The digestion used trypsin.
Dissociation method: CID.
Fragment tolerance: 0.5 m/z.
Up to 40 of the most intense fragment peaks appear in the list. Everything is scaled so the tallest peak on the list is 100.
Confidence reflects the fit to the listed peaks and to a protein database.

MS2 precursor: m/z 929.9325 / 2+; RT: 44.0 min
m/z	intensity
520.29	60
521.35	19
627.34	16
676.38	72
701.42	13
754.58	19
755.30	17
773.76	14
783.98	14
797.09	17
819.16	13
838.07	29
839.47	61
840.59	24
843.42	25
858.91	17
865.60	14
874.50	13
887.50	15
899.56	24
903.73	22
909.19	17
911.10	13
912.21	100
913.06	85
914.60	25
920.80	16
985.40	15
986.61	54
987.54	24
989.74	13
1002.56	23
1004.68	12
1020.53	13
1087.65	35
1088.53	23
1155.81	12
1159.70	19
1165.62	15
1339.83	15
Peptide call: AIEESNGATFYGVGNSSR
Estimated confidence: fairly confident
PTMs: none
Elemental formula: C78H119N23O30
Monoisotopic mass: 1857.8493 Da
Error: +0.6 ppm
Share of listed intensity explained: 48%
Cleavages seen: 7 of 17
Taxon: Butyrivibrio fibrisolvens
Measured neutral mass: 1857.850 Da
Assigned peaks: y5 at 520.29, y7 at 676.38, y8 at 839.47, y9 at 986.61, y10 at 1087.65, y16^2 at 838.07, b7 at 701.42, b10 at 1020.53, b6-NH3 at 627.34, b8-NH3 at 755.30, b10-H2O at 1002.56, b11-H2O at 1165.62, y5 isotope at 521.35, y8 isotope at 840.59, y9 isotope at 987.54, y10 isotope at 1088.53